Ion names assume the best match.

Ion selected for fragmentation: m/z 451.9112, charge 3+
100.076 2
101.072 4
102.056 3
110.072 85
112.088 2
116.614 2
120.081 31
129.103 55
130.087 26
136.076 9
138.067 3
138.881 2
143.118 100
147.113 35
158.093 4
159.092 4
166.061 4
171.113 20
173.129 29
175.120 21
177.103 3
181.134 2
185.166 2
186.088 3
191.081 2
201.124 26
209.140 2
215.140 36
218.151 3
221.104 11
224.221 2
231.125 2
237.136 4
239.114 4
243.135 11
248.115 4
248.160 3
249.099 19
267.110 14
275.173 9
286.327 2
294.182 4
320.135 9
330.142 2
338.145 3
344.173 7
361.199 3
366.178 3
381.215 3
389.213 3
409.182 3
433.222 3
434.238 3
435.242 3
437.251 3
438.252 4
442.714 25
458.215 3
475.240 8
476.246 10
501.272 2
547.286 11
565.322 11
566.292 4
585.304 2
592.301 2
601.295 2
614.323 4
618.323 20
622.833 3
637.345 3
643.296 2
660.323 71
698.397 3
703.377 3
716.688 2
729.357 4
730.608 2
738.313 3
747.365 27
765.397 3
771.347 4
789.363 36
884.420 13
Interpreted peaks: y1 +K (147.11); y2 +A (218.15); y3 +G (275.17); y4 +N (389.21); y5 +S (476.25); y6 +A (547.29); y7 +A (618.32); y8 +E (747.37); y9 +H (884.42); y9++ (442.71); y12++ +SLV (592.30); b2 +AV (171.11); y1-H2O (129.10); y1-NH3 (130.09); y2-NH3 (201.12); y7-NH3 (601.30); y8-H2O (729.36); a2 (143.12); VH-CO internal (209.14); VH internal (237.14); HE-CO internal (239.11); HE-H2O internal (249.10); HE internal (267.11); HEA-H2O internal (320.14); ASNG internal (330.14); HEA internal (338.15); VHE internal (366.18); HEAA internal (409.18); SLVH internal (437.25); immonium E (102.06); immonium H (110.07)
Match: AVSLVHEAASNGAK
Confidence in the match: high
Modified residues: none
Chemical formula: C57H96N18O20
Calculated monoisotopic mass: 1352.7048 Da
Backbone bonds with an ion: 10 of 13
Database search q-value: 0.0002
From protein: Arylacetonitrilase (B23G1.100, V5IPE4)
Organism: Neurospora crassa
Measured neutral mass: 1352.712 Da
Order not fixed by the main ion series: A1-V2, S3-V5

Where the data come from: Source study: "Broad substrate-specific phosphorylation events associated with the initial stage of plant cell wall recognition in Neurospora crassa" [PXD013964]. The sample analysed here came from Neurospora crassa. Recorded for this sample: strain: FGSC 2489; genotype: wild type; medium: Vogel's salts, pre-grown on 2% sucrose; treatment: D-xylose; dose: 2 mM; time: 2 minute. Protein cleavage by trypsin. Recorded on Q Exactive.